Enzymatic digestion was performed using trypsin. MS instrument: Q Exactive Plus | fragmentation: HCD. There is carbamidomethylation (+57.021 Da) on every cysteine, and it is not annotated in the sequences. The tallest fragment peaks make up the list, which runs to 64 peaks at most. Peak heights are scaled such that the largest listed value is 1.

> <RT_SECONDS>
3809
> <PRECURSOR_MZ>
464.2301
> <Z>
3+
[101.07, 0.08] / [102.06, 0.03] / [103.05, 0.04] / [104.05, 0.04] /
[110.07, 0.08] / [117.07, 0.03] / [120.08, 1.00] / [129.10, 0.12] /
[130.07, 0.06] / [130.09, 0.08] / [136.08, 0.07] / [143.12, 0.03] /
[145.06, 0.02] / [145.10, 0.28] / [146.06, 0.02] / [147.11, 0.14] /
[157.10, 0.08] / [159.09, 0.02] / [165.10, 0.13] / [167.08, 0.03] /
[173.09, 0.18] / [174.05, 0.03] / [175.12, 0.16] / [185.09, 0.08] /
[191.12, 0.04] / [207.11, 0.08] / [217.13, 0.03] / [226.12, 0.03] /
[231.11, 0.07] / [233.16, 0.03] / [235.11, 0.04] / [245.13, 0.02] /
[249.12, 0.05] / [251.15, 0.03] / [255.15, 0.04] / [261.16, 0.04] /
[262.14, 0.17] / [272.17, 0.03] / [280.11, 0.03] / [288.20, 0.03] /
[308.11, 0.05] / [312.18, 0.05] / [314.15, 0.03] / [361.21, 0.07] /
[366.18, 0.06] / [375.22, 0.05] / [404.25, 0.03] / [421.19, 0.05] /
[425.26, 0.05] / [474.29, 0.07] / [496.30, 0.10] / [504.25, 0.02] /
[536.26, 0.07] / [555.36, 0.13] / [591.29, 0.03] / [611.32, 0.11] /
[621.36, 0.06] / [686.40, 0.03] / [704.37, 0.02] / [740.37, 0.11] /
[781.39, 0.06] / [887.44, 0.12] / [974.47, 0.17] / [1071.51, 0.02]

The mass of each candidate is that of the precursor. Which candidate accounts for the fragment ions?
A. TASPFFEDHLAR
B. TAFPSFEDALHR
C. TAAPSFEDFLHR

B, sequence TAFPSFEDALHR. Looking at matched b and y ions, we get 7 for A, 11 for B and 4 for C.

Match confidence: 99%
Peak identities: 175.12 [y1], 312.18 [y2], 425.26 [y3], 496.30 [y4], 611.32 [y5], 740.37 [y6], 887.44 [y7], 974.47 [y8], 1071.51 [y9], 536.26 [y9^2], 173.09 [b2], 145.10 [a2], 157.10 [int(PS-CO)], 167.08 [int(PS-H2O)], 185.09 [int(PS)], 207.11 [int(SF-CO)], 217.13 [int(FP-CO)], 235.11 [int(SF)], 245.13 [int(FP)], 251.15 [int(LH)], 102.06 [E immonium], 110.07 [H immonium], 120.08 [F immonium]